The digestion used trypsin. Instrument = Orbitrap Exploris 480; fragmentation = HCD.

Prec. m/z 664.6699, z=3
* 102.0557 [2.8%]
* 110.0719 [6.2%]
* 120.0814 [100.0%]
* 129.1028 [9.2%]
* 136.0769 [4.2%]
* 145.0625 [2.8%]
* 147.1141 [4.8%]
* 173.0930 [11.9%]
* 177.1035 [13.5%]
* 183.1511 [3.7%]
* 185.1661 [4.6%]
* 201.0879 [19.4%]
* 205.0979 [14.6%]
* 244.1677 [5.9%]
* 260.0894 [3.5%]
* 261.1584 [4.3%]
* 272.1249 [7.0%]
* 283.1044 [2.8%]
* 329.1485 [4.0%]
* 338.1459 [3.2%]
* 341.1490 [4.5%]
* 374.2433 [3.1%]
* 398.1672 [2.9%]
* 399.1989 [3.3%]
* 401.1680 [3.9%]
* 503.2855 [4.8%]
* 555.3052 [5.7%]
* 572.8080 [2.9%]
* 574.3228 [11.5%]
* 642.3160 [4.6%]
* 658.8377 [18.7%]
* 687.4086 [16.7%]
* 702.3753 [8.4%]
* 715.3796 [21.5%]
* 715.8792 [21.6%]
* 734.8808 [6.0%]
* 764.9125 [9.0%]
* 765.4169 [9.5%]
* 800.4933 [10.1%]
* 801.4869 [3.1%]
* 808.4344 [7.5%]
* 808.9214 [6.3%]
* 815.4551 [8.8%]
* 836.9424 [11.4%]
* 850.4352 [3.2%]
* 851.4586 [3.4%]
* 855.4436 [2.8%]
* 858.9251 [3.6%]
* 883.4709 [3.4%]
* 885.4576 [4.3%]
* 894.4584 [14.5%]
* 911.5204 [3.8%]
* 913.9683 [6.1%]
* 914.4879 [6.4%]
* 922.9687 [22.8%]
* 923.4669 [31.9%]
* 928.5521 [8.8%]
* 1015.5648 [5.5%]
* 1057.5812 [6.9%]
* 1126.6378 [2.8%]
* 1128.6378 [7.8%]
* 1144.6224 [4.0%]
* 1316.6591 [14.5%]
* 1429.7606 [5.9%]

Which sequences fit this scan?
FGN(+0.98)GSVLGDETVLFRHDK (almost certain)

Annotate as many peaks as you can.
120.0814: F immonium, 923.4669: y17^2+i, 922.9687: y17^2, 715.8792: y12^2+i, 715.3796: y12^2, 658.8377: y11^2, 205.0979: b2, 894.4584: y16^2, 1316.6591: y11, 177.1035: a2, 836.9424: y15^2, 765.4169: y13^2+i, 129.1028: y1-H2O, 764.9125: y13^2, 815.4551: y6, 702.3753: y5, 808.4344: y14^2, 110.0719: H immonium, 913.9683: y17-H2O^2, 1429.7606: y12, 555.3052: y4, 1015.5648: y8, 147.1141: y1, 885.4576: y16-H2O^2, 1144.6224: y9, 260.0894: int. N(+0.98)GS, 399.1989: y3, 572.8080: y9^2, 102.0557: E immonium, 145.0625: int. GS

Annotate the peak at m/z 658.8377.
m/z 658.8377 is identified as y11^2, representing the last 11 residues (GDETVLFRHDK), charge 2+.

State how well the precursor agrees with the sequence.
theoretical_mz=664.6656; error=+6.5 ppm.

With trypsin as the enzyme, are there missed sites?
Cleavage did not occur after R15; the total is 1.